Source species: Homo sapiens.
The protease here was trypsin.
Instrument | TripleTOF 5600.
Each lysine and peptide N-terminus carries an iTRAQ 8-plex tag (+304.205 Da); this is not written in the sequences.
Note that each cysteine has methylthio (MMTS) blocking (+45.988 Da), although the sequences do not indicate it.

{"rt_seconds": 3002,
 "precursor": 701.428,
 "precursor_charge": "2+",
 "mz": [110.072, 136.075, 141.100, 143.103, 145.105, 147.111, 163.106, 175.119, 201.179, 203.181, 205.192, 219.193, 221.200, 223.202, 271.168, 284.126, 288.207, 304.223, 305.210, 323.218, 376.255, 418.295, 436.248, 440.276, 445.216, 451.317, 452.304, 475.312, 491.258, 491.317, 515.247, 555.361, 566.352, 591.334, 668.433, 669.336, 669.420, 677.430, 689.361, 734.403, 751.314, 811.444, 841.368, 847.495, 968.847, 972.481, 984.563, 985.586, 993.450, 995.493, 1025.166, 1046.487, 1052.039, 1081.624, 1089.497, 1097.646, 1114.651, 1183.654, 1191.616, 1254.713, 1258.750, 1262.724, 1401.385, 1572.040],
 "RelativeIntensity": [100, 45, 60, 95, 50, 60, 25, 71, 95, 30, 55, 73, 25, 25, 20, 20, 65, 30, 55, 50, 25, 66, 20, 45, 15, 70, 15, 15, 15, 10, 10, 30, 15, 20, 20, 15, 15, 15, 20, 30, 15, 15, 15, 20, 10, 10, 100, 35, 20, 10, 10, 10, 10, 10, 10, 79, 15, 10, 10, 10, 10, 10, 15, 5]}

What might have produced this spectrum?
LHLGFIEIR
How sure: 0.95

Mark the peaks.
110.07 is immonium H | 984.56 is y8 | 175.12 is y1 | 418.30 is b1 | 288.21 is y2 | 305.21 is tag ion | 555.36 is b2 | 847.50 is y7 | 668.43 is b3 | 1114.65 is b7

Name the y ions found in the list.
y1, y2, y7 and y8.

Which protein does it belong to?
Putative RNA-binding protein Luc7-like 2 (LUC7L2, Q9Y383), residues 214 to 222.

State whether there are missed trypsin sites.
Zero.

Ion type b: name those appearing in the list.
b1, b2, b3 and b7.